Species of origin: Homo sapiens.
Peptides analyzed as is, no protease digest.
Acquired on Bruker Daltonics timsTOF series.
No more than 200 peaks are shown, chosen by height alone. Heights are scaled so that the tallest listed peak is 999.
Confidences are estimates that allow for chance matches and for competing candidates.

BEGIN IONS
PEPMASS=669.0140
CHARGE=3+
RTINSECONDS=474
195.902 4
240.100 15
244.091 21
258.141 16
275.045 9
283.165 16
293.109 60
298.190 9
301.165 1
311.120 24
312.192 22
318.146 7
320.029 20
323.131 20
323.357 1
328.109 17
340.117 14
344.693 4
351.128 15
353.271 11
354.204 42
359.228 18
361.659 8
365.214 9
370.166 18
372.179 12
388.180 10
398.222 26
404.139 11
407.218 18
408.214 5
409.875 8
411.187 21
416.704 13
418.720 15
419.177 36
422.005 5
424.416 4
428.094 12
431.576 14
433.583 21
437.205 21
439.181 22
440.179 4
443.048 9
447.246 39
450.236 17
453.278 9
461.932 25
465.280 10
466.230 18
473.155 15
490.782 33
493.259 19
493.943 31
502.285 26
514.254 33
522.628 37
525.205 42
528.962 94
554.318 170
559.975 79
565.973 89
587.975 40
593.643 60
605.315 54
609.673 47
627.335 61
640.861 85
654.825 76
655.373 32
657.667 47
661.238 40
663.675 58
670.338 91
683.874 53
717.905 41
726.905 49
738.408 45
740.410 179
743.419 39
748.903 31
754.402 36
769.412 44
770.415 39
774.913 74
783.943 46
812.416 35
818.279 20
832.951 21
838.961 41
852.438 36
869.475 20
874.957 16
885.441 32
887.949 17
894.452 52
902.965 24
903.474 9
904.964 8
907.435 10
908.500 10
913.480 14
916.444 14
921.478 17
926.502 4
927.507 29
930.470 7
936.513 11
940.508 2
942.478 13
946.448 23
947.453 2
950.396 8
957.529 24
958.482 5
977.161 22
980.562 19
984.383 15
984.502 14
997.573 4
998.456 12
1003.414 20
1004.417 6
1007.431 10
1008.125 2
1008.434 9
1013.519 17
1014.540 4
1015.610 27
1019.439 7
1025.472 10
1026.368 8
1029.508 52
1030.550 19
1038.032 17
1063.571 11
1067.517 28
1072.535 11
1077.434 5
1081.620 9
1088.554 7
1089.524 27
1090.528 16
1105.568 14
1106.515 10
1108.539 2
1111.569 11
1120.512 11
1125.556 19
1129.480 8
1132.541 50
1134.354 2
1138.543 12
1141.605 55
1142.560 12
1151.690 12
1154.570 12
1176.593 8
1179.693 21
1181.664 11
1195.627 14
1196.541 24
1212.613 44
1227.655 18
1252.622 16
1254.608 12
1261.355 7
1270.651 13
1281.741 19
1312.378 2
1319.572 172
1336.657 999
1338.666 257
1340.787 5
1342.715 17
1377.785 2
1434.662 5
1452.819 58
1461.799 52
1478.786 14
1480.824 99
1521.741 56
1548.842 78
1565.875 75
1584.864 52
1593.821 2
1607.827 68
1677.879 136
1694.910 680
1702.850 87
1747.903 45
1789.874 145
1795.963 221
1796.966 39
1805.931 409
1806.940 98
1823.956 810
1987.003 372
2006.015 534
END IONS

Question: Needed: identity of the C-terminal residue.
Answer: Tyrosine, symbol Y.

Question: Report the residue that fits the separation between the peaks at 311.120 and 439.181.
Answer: The gap is 128.061, which matches glutamine (Q), residue mass 128.059.

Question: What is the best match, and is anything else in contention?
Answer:
1. TVGPKAPSGGKKATQASQEY 0.99

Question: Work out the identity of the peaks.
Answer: b3 (258.141), y2-H2O (293.109), y2 (311.120), internal TQAS (388.180), b9 2+ (398.222), y3 (439.181), y3 isotope (440.179), b5-H2O (465.280), b11 2+ (490.782), b6 (554.318), b14 2+ (640.861), b8 (738.408), b16 2+ (740.410), b17-H2O 2+ (774.913), b17 2+ (783.943), b18-H2O 2+ (838.961), b10 (852.438), y18-NH3 2+ (894.452), y18 2+ (902.965), y18 2+ isotope (903.474), b11 (980.562), y9 (1025.472), a13 (1151.690), b13 (1179.693), y13-H2O (1336.657), y14-NH3 (1434.662), b16-H2O (1461.799), b17-H2O (1548.842), b18-NH3 (1677.879), b18 (1694.910), y17 (1747.903), a19 (1795.963), a19 isotope (1796.966), b19-H2O (1805.931), b19-H2O isotope (1806.940), b19 (1823.956)

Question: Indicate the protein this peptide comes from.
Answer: Histone H2AX (H2AX, P16104), residues 124 to 143.

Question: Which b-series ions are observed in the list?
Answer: b3, b6, b8, b9, b10, b11, b13, b14, b16, b17, b18 and b19.